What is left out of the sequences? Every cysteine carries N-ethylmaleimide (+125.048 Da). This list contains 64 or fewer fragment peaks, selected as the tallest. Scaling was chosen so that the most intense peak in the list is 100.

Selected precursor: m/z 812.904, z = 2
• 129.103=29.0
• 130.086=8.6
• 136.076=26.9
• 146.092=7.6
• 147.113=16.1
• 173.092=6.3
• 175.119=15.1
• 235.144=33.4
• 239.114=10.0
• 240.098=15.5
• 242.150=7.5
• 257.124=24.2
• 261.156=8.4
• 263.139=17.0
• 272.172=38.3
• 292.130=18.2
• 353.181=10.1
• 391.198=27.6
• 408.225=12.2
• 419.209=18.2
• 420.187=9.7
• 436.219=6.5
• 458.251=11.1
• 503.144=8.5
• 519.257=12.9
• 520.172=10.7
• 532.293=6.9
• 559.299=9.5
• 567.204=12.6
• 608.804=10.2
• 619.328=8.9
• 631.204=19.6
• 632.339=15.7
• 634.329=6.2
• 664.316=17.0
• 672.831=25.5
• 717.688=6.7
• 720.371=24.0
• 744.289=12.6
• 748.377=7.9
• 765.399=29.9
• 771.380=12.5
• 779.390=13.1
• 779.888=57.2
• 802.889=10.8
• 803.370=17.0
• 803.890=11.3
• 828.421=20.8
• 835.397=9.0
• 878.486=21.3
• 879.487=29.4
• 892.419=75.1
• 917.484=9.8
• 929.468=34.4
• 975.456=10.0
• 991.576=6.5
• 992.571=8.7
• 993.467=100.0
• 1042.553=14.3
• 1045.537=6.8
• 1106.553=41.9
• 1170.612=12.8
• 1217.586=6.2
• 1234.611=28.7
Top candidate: VYQQLTGDTSLM[+15.9949]PR
Posterior probability: 99%
Also possible: none found
Mods: oxidation on M12
Chemical formula: C69H113N19O24S
Calculated mass: 1623.7927 Da
Residues whose order the peaks leave open: V1-Y2
Peak identities:
136.076,Y immonium
175.119,y1+
235.144,a2+
242.150,internal-QL
257.124,internal-QQ
263.139,b2+
272.172,y2+
292.130,internal-YQ
391.198,b3+
419.209,y3+
420.187,internal-YQQ
519.257,b4+
532.293,y4+
608.804,y11-H2O++
619.328,y5+
632.339,b5+
672.831,y12-H2O++
720.371,y6+
828.421,y8-CH4SO+
835.397,y7+
892.419,y8+
929.468,y9-CH4SO+
975.456,y9-H2O+
993.467,y9+
1042.553,y10-CH4SO+
1106.553,y10+
1170.612,y11-CH4SO+
1217.586,y11-NH3+
1234.611,y11+

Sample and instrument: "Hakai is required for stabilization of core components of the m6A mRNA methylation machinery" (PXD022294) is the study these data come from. The sample was sourced from Drosophila melanogaster. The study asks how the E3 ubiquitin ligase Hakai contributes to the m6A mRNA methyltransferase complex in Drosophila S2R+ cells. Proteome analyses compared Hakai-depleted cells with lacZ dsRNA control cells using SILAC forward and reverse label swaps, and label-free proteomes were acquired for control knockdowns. Protease for the digest: trypsin. Spectra were recorded on Q Exactive Plus using HCD fragmentation.